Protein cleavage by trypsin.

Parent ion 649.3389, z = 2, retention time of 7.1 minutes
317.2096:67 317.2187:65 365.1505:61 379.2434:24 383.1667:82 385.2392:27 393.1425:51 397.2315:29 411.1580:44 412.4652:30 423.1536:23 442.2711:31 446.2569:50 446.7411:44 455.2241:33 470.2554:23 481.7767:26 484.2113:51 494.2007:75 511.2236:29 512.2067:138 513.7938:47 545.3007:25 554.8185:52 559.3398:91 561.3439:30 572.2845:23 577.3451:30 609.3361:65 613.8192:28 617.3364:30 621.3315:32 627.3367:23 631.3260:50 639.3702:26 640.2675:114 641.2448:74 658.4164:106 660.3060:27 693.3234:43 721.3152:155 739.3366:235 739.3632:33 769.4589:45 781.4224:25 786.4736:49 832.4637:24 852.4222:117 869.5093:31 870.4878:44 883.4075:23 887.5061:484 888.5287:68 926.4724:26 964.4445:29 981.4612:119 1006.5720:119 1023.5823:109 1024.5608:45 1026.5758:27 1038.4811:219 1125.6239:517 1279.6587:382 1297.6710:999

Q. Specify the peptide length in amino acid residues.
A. Peptide length = 12 residues.

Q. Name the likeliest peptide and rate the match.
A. GDTHTQVLEGLK
Estimated confidence: 99%

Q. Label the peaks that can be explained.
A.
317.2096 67 n/a
317.2187 65 y_3
365.1505 61 n/a
379.2434 24 n/a
383.1667 82 a_4
385.2392 27 n/a
393.1425 51 n/a
397.2315 29 n/a
411.1580 44 b_4
412.4652 30 n/a
423.1536 23 n/a
442.2711 31 n/a
446.2569 50 y_4
446.7411 44 n/a
455.2241 33 n/a
470.2554 23 n/a
481.7767 26 n/a
484.2113 51 a_5
494.2007 75 b_5-H2O
511.2236 29 b_10-NH3^2+
512.2067 138 b_5
513.7938 47 n/a
545.3007 25 n/a
554.8185 52 n/a
559.3398 91 y_5
561.3439 30 n/a
572.2845 23 n/a
577.3451 30 n/a
609.3361 65 n/a
613.8192 28 n/a
617.3364 30 n/a
621.3315 32 n/a
627.3367 23 n/a
631.3260 50 n/a
639.3702 26 n/a
640.2675 114 b_6
641.2448 74 n/a
658.4164 106 y_6
660.3060 27 n/a
693.3234 43 n/a
721.3152 155 b_7-H2O
739.3366 235 b_7
739.3632 33 n/a
769.4589 45 y_7-NH3
781.4224 25 n/a
786.4736 49 y_7
832.4637 24 n/a
852.4222 117 b_8
869.5093 31 y_8-H2O
870.4878 44 y_8-NH3
883.4075 23 n/a
887.5061 484 y_8
888.5287 68 n/a
926.4724 26 n/a
964.4445 29 b_9-NH3
981.4612 119 b_9
1006.5720 119 y_9-H2O
1023.5823 109 n/a
1024.5608 45 y_9
1026.5758 27 n/a
1038.4811 219 b_10
1125.6239 517 y_10
1279.6587 382 n/a
1297.6710 999 precursor

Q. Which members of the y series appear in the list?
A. y3, y4, y5, y6, y7, y8, y9 and y10.

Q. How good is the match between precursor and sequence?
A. Compared with the calculated m/z (649.3410), the error amounts to -3.2 ppm.